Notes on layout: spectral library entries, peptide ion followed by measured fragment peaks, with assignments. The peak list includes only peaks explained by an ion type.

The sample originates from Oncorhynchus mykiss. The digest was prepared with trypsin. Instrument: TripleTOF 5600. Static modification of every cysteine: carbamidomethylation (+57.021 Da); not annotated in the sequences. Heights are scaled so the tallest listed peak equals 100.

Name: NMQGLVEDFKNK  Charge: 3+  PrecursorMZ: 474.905
[218.096,43] "a2+"
[246.093,20] "b2+"
[261.153,55] "y2+"
[299.171,17] "QGL internal"
[344.145,12] "VED internal"
[374.147,8] "b3+"
[389.254,12] "y3+"
[398.239,11] "QGLV internal"
[469.238,15] "p-NH3+++"
[536.325,28] "y4+"
[589.313,94] "y10++"
[651.347,43] "y5+"
[762.375,22] "y6-H2O+"
[780.384,100] "y6+"
[879.460,62] "y7+"
[992.539,16] "y8+"
[1049.555,75] "y9+"
[1160.593,73] "y10-NH3+"
[1308.671,9] "y11+"
Probability: 0.99